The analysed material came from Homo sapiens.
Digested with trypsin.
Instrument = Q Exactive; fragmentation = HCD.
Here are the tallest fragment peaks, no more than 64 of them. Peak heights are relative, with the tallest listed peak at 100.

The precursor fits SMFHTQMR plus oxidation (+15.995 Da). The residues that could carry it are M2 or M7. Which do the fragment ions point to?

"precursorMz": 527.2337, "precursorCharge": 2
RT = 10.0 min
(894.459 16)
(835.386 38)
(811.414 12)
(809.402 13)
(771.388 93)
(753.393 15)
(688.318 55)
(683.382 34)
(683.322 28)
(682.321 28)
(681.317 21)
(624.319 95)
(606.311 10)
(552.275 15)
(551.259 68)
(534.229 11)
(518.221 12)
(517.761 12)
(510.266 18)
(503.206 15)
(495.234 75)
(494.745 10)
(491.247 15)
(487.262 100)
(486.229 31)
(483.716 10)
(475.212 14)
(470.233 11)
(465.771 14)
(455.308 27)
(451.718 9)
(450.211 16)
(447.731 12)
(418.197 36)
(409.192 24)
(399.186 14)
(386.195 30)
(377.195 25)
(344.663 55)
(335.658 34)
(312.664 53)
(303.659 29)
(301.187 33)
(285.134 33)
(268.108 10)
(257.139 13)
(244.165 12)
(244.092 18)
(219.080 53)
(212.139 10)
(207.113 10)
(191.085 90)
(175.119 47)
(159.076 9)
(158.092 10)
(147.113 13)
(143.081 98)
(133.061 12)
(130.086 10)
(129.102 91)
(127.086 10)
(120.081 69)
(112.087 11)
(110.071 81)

The modification is located at M7, i.e. SMFHTQM[+15.9949]R. Judged by y5^2+ at 344.663, y4 at 551.259 and y5 at 688.318, the fit is to M7 and not to M2.

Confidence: 99%
Fragment annotation: 110.071 immonium H | 112.087 immonium R-NH3 | 120.081 immonium F | 158.092 y1-NH3 | 175.119 y1 | 191.085 a2 | 219.080 b2 | 312.664 y5-CH4SO^2+ | 335.658 y5-H2O^2+ | 344.663 y5^2+ | 386.195 y6-CH4SO^2+ | 409.192 y6-H2O^2+ | 418.197 y6^2+ | 450.211 y3 | 451.718 y7-CH4SO^2+ | 475.212 a4 | 483.716 y7^2+ | 487.262 y4-CH4SO | 495.234 prec-CH4SO^2+ | 503.206 b4 | 534.229 y4-NH3 | 551.259 y4 | 624.319 y5-CH4SO | 688.318 y5 | 771.388 y6-CH4SO | 835.386 y6